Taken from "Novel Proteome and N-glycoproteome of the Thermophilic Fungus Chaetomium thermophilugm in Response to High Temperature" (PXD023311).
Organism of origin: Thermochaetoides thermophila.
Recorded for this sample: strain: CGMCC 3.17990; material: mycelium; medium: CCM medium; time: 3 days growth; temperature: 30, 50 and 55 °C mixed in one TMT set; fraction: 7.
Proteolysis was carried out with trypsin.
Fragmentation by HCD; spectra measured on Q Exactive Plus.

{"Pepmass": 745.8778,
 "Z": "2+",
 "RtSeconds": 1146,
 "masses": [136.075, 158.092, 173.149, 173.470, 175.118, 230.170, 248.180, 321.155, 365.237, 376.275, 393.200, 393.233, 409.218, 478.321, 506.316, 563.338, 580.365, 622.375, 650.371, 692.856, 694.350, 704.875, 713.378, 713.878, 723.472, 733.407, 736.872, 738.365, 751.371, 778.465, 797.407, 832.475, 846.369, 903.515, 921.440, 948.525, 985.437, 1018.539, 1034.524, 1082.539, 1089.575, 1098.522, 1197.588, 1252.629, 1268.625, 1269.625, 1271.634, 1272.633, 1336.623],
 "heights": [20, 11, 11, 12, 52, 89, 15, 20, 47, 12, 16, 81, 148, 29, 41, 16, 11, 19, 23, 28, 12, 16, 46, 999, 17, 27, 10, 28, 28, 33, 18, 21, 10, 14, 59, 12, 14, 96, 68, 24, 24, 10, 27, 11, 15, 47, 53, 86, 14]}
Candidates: {"[TMT6plex]-YIGSM[Oxidation]VADAYR": "confident, 99%"}
Modifications: a TMT 6/10/11-plex tag on the N-terminus and oxidation on M5 | Formula: C63[13C]4H104N15[15N]O20S | Monoisotopic mass: 1489.7438 Da | Share of listed intensity explained: 78% | Bond coverage: 7 of 10 | Protein: Fructose-1,6-bisphosphatase (CTHT_0042460, G0SAJ0) | Order not shown by the fragments: V6-D8, A9-Y10
Fragment matches: 136.075 (imm Y) | 158.092 (y1-NH3) | 175.118 (y1) | 230.170 (whole tag) | 321.155 (y2-NH3) | 365.237 (a1) | 393.233 (b1) | 409.218 (y3) | 478.321 (a2) | 506.316 (b2) | 563.338 (b3) | 622.375 (a4) | 650.371 (b4) | 694.350 (y6) | 713.878 (parent-CH4SO++) | 733.407 (b5-CH4SO) | 736.872 (parent-H2O++) | 797.407 (b5) | 832.475 (b6-CH4SO) | 903.515 (b7-CH4SO) | 921.440 (y9-CH4SO) | 985.437 (y9) | 1018.539 (b8-CH4SO) | 1034.524 (y10-CH4SO) | 1082.539 (b8) | 1089.575 (b9-CH4SO) | 1098.522 (y10)